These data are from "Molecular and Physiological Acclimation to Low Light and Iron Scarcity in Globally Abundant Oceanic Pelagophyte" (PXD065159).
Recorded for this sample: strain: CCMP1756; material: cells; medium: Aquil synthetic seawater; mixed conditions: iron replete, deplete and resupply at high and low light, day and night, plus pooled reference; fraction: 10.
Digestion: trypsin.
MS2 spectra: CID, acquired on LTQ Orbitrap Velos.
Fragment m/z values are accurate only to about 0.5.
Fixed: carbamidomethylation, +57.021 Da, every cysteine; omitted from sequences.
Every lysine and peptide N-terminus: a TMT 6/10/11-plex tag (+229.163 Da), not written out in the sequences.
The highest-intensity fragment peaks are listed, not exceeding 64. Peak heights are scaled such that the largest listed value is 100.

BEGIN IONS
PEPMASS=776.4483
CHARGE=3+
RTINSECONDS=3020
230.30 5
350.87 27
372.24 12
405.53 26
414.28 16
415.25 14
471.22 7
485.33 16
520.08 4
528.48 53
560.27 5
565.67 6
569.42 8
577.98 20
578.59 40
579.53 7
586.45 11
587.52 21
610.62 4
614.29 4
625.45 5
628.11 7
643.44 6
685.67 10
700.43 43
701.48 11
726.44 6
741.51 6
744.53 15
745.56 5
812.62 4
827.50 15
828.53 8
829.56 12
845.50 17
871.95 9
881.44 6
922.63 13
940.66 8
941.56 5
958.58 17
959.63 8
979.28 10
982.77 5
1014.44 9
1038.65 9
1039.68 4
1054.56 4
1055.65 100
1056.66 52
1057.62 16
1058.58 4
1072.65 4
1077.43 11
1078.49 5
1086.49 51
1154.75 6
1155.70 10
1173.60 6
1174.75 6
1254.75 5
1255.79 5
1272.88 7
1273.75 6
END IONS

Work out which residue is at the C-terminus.
Residue: arginine (R).

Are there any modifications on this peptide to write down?
No, none to report.

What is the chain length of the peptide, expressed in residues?
18 residues in total.

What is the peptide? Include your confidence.
AALTGTTLNTVPEEPAKR [almost certain]

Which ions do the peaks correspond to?
y(4)++: 350.87
b(2): 372.24
b(3): 485.33
y(8)++: 577.98
b(10)-H2O++: 578.59
b(4) or y(3)-NH3: 586.45
b(10)++: 587.52
b(5)-H2O: 625.45
b(5): 643.44
y(10)++ or b(12)++: 685.67
y(4): 700.43
y(4) M+1: 701.48
b(6)-H2O: 726.44
b(6): 744.53
b(6) M+1: 745.56
b(7)-H2O: 827.50
b(7)-H2O M+1: 828.53
y(5): 829.56
b(7): 845.50
y(14)++: 871.95
b(8)-H2O or y(6)-H2O: 940.66
y(6) or b(8): 958.58
y(17)++: 1014.44
y(7)-NH3: 1038.65
y(7)-NH3 M+1: 1039.68
y(7): 1055.65
y(7) M+1: 1056.66
b(9): 1072.65
b(17)++: 1077.43
y(8): 1154.75
b(10)-H2O: 1155.70
b(10): 1173.60
b(11)-H2O: 1254.75
y(9): 1255.79
b(11): 1272.88
b(11) M+1: 1273.75

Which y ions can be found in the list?
y4, y5, y7, y8, y9, y14 and y17.